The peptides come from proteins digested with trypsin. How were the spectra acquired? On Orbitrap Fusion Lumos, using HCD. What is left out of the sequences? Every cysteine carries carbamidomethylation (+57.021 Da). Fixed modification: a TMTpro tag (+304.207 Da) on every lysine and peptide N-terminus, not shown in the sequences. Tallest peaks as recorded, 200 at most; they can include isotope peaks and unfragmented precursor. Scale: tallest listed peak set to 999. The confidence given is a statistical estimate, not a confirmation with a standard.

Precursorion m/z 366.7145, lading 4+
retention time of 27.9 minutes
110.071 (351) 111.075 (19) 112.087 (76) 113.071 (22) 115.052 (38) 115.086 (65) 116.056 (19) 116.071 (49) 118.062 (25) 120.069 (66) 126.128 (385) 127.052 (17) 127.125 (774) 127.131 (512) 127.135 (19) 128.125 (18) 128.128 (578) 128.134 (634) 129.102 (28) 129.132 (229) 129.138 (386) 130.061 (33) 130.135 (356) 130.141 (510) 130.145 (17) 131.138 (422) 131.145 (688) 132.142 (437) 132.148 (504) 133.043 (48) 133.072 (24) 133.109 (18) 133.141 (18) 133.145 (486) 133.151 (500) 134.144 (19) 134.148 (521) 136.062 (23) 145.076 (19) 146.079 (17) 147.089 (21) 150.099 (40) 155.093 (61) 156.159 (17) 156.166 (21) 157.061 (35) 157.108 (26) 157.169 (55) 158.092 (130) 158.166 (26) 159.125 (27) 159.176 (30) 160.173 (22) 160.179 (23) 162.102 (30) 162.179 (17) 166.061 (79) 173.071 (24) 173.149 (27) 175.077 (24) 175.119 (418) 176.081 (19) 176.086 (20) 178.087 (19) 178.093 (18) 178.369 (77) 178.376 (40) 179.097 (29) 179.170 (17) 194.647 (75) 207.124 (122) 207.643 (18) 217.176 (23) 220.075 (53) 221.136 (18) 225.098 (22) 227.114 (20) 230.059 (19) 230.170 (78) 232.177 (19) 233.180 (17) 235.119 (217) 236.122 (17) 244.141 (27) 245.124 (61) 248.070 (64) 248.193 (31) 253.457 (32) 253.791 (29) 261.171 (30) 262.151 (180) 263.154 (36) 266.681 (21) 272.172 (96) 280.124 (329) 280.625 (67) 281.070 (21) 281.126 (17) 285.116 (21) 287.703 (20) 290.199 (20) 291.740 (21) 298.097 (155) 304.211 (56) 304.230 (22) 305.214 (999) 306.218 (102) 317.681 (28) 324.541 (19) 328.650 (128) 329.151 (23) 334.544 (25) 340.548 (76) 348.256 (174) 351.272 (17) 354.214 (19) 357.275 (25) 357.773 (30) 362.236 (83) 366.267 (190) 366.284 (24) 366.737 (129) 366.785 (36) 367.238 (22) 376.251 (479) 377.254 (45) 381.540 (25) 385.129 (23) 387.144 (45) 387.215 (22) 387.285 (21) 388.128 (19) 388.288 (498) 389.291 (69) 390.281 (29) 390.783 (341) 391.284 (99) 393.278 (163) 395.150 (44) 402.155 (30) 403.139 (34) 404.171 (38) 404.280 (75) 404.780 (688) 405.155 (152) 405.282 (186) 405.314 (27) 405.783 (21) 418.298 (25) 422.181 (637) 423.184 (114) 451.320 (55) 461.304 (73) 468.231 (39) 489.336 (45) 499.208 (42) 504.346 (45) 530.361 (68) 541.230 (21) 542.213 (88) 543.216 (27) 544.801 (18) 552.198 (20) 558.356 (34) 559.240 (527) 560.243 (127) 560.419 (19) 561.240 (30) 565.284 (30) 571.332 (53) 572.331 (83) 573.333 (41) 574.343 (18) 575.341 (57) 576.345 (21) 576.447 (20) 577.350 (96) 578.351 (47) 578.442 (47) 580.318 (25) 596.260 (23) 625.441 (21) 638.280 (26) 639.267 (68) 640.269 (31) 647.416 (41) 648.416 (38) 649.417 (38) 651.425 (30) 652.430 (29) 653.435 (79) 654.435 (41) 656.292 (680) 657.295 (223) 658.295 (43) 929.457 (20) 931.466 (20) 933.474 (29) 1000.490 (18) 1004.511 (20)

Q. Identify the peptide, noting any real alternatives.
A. AKPHCSR (0.99)

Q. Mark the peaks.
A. 110.07 Imm-H, 111.08 Imm-H isotope, 112.09 Imm-R-NH3, 126.13 reporter, 127.13 reporter, 127.13 reporter, 127.14 reporter, 128.13 reporter, 128.13 reporter, 128.13 reporter, 129.13 reporter, 129.14 reporter, 130.14 reporter, 130.14 reporter, 130.15 reporter, 131.14 reporter, 131.15 reporter, 132.14 reporter, 132.15 reporter, 133.04 Imm-C(cam), 133.14 reporter, 133.15 reporter, 133.15 reporter, 134.14 reporter, 134.15 reporter, 157.11 y1-H2O, 158.09 y1-NH3, 175.12 y1, 207.12 int PH-CO, 220.08 int CS-CO, 230.06 int CS-H2O, 235.12 int PH, 236.12 int PH isotope, 244.14 y2-H2O, 245.12 y2-NH3, 248.07 int CS, 262.15 y2, 263.15 y2 isotope, 280.12 y4^2+, 280.63 y4^2+ isotope, 281.13 y4^2+ 2nd isotope, 298.10 int HC, 305.21 tag ion, 306.22 tag ion isotope, 328.65 y5^2+, 329.15 y5^2+ isotope, 348.26 a1, 376.25 b1, 377.25 b1 isotope, 385.13 int HCS, 395.15 int PHC, 404.17 y3-H2O, 404.78 b2^2+, 405.16 y3-NH3, 405.28 b2^2+ isotope, 405.78 b2^2+ 2nd isotope, 422.18 y3, 423.18 y3 isotope, 530.36 int KP, 541.23 y4-H2O, 542.21 y4-NH3, 543.22 y4-NH3 isotope, 544.80 y6^2+, 559.24 y4, 560.24 y4 isotope, 638.28 y5-H2O, 639.27 y5-NH3, 640.27 y5-NH3 isotope, 656.29 y5, 657.30 y5 isotope, 658.30 y5 2nd isotope

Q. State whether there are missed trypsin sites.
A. Zero.

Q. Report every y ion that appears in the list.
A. y1, y2, y3, y4, y5 and y6.

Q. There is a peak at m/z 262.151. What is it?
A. Peak at m/z 262.151, assigned y2: the last 2 residues (SR), charge 1+.

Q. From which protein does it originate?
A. Large ribosomal subunit protein eL6 (Rpl6, P47911), residues 47 to 53.